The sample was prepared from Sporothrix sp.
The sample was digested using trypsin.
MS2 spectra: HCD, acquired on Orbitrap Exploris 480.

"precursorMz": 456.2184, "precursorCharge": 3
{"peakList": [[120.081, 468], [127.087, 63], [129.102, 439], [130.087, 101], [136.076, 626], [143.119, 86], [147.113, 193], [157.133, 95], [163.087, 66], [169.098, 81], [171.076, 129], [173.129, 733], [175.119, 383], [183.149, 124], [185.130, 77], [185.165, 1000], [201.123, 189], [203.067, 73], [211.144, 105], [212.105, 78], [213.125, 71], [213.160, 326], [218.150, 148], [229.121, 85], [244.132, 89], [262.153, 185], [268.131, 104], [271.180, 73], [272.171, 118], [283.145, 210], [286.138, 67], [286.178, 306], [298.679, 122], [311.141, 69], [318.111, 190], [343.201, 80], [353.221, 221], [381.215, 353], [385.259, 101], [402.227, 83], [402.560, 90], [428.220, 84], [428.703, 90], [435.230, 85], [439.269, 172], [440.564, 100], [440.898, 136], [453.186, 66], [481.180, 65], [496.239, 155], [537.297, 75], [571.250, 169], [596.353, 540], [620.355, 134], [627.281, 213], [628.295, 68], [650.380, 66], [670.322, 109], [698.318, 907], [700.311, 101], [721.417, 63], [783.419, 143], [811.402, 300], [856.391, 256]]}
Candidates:
#1 TVYFGEVGHDSR, 0.99
Theoretical neutral mass: 1365.6313 Da
Backbone bonds with an ion: 6 of 11
Observed mass: 1365.633 Da
Order not shown by the fragments: T1-V2, Y3-F4, G5-E6, G8-D10
Matched peaks:
175.119 → y1
262.153 → y2
571.250 → y5
286.138 → y5(2+)
670.322 → y6
856.391 → y8
428.703 → y8(2+)
201.123 → b2
173.129 → a2
120.081 → imm(F)
136.076 → imm(Y)